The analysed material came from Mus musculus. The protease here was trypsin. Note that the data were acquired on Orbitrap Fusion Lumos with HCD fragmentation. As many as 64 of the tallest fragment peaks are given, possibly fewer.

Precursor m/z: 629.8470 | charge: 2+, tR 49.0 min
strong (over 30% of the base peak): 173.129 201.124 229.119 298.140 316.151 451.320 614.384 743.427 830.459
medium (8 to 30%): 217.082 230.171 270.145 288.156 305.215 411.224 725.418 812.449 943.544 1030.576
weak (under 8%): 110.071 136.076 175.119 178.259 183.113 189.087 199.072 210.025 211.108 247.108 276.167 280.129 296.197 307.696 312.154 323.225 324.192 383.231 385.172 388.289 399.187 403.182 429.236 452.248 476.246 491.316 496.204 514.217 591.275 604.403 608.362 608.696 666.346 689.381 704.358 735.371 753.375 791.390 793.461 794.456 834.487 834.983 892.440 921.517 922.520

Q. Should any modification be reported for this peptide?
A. Yes. Mods: a TMTpro tag on K8.

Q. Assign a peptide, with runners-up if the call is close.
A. DISLSEYK(tmtpro)
Posterior probability: 0.99

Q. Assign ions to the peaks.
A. y1 451.320 | y2 614.384 | y3 743.427 | y4 830.459 | y5 943.544 | y6 1030.576 | b2 229.119 | b3 316.151 | b4 429.236 | y3-H2O 725.418 | y4-H2O 812.449 | b2-H2O 211.108 | b3-H2O 298.140 | b4-H2O 411.224 | a2 201.124 | a3 288.156 | internal SE-CO 189.087 | internal SE-H2O 199.072 | internal SE 217.082 | imm. Y 136.076 | whole tag 305.215

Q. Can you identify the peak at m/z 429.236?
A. m/z 429.236: b4, the first 4 residues (DISL), charge 1+.